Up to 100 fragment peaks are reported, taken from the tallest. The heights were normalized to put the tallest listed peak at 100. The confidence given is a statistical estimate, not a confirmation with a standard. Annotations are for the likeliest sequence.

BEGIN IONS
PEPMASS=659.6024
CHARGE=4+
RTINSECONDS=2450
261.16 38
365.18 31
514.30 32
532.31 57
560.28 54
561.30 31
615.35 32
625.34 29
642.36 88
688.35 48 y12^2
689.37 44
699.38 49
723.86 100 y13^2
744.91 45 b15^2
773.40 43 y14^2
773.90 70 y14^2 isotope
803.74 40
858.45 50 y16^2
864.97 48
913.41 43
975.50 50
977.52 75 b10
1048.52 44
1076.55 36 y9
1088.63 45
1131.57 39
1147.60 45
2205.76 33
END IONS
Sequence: VVGIHNATQGLVADLAQC[+57.0215]VADKLDK 0.90
Theoretical neutral mass: 2634.3799 Da
Taxon: Myxococcus xanthus
Precursor neutral mass: 2634.380 Da
Residues the ladder does not order: V1-Q9, D14-L15, Q17-K25

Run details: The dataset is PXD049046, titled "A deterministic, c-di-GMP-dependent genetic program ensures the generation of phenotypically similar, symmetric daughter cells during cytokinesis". The sample was prepared from Myxococcus xanthus. The sample: material: cells; treatment: biotin 100 µM and cephalexin 35 µg/ml; time: 4 h; medium: 1% CTT liquid medium; extract: streptavidin enrichment of biotinylated proteins, on-bead tryptic digest. The proteins underwent trypsin digestion. Fragmentation was carried out by HCD, with Orbitrap Exploris 480 as the instrument.